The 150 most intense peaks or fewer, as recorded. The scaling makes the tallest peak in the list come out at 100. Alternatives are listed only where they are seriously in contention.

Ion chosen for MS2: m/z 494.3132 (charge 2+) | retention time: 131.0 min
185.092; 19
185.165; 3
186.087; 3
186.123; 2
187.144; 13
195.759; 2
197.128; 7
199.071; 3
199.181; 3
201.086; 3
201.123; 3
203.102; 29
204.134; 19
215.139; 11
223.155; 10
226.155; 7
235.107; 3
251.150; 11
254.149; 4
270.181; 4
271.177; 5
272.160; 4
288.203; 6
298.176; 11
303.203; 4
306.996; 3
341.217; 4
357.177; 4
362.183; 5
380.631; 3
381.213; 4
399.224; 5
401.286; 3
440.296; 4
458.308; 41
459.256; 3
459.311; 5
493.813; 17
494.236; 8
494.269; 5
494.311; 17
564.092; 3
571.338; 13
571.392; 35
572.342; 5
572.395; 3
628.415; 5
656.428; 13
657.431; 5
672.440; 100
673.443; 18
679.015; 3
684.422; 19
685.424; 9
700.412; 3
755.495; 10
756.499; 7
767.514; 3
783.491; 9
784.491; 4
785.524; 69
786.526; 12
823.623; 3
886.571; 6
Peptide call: TTITLGLLR
Reliability: high, 99%
Competing matches: none
Molecular formula: C44H82N12O13; Calculated monoisotopic mass: 986.6124 Da; Precursor error: -0.6 ppm; Protein match: Cobyrinate a,c-diamide synthase (cbiA-1, Q8KDW5); Taxon: Chlorobaculum tepidum
Ions assigned:
288.203	y2
401.286	y3
458.308	y4
571.392	y5
672.440	y6
785.524	y7
886.571	y8
203.102	b2
271.177	y2-NH3
440.296	y4-H2O
767.514	y7-H2O
185.092	b2-H2O
298.176	b3-H2O
399.224	b4-H2O
494.311	precursor++
187.144	TI-CO internal
197.128	TI-H2O internal
215.139	TI internal
254.149	TLG-H2O internal
272.160	TLG internal
459.311	y4 isotope
572.395	y5 isotope
673.443	y6 isotope
786.526	y7 isotope

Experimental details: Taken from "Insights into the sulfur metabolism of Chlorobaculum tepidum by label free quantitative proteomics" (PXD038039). organism=Chlorobaculum tepidum TLS. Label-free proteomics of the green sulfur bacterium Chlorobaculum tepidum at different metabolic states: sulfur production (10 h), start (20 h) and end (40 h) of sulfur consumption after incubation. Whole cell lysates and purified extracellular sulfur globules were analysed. Sample conditions: material: whole cell lysate; time: 40 hours post incubation. Proteolysis was carried out with trypsin. Fragmentation used: HCD.